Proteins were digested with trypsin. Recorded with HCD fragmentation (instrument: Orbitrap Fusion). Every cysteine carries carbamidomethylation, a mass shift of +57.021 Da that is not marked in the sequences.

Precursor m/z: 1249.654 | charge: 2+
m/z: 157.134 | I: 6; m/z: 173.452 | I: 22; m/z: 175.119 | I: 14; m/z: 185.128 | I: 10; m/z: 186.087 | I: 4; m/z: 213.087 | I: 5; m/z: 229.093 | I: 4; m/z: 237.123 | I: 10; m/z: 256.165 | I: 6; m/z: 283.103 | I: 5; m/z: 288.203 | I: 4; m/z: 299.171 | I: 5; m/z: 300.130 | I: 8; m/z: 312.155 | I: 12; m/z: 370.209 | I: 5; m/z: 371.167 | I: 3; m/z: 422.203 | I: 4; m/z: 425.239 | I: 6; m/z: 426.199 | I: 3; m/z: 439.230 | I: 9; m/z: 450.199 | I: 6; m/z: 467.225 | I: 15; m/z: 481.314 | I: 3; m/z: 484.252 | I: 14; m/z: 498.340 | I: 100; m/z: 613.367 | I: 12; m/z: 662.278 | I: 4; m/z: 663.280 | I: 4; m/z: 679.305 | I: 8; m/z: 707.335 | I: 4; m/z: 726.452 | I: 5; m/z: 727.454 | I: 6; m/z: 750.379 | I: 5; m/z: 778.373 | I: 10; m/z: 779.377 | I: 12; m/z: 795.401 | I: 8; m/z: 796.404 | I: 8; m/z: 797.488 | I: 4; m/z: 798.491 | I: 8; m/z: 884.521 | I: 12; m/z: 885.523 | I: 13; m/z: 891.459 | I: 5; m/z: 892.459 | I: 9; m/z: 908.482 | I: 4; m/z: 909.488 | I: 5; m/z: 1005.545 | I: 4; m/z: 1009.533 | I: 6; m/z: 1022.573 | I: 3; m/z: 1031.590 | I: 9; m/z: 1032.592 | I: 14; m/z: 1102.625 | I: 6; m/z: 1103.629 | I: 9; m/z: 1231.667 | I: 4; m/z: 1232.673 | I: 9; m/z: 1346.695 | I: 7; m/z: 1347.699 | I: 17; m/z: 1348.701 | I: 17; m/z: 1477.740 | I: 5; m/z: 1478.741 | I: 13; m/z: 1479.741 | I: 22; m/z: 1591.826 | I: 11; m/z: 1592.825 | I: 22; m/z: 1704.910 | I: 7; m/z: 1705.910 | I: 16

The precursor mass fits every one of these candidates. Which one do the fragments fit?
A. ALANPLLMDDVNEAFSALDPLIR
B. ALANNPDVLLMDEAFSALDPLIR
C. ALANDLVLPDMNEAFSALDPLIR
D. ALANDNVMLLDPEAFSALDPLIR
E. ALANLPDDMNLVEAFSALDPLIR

Candidate B. Matched ions (b and y): 13 for A, 18 for B, 14 for C, 13 for D and 13 for E.

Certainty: secure
Matched peaks: {"498.340": "y4", "467.225": "b5-NH3", "175.119": "y1", "484.252": "b5", "885.523": "y8 M+1", "613.367": "y5", "884.521": "y8", "312.155": "internal PDV", "185.128": "b2", "778.373": "b8-NH3", "1031.590": "y9", "679.305": "b7-NH3", "300.130": "internal ANN", "795.401": "b8", "1346.695": "y12", "157.134": "a2", "1102.625": "y10", "425.239": "internal PDVL", "256.165": "b3", "370.209": "b4", "726.452": "y6", "299.171": "internal LAN", "213.087": "internal PD", "1477.740": "y13", "891.459": "b9-NH3", "1231.667": "y11", "288.203": "y2", "797.488": "y7", "186.087": "internal AN", "229.093": "internal NN", "908.482": "b9", "426.199": "internal NPDV", "481.314": "y4-NH3"}